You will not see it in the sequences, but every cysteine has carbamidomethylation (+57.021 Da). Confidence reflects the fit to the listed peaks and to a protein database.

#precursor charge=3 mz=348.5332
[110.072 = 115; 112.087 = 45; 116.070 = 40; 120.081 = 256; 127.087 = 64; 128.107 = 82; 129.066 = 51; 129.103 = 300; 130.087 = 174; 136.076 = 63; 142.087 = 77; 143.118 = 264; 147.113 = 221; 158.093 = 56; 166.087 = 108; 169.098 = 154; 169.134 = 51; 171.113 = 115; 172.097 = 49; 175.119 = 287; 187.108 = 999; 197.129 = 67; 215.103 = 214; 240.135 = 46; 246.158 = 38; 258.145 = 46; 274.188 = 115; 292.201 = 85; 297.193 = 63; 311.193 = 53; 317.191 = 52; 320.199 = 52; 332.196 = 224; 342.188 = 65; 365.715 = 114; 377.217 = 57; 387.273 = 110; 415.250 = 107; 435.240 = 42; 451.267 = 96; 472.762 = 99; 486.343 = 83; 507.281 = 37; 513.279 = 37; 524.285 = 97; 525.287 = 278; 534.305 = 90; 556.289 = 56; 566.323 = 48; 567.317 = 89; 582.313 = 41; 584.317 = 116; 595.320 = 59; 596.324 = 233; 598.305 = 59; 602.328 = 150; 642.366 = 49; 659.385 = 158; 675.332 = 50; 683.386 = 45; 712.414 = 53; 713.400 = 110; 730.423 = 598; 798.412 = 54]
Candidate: VDVANRLEK [99%]
Calculated monoisotopic mass: 1042.5771 Da; Precursor error: +0.6 ppm; Explained intensity: 42%; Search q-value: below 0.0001; Protein: Periplakin (PPL, O60437); Location: 611-619; Residues the ladder does not order: N5-E8
Matched peaks: a2 (187.108), y6 (730.423), y1-18 (129.103), y1 (147.113), b2 (215.103), y1-17 (130.087), y5 (659.385), y6^2 (365.715), y6-17 (713.400), y7^2 (415.250), y8^2 (472.762), int ANR (342.188), y6-18 (712.414), y2-18 (258.145), immonium R-17 (112.087), int NRLE (513.279)

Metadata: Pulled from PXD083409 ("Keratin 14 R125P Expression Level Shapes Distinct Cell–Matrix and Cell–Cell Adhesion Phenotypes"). The sample under study is from Homo sapiens. Experimental condition: material: integrin adhesion complexes from keratinocytes; time: 72 h culture; extract: DTBP-crosslinked integrin adhesion complex isolation, in-gel trypsin digestion. Digestion enzyme: trypsin. The experiment used Q Exactive HF as its mass spectrometer.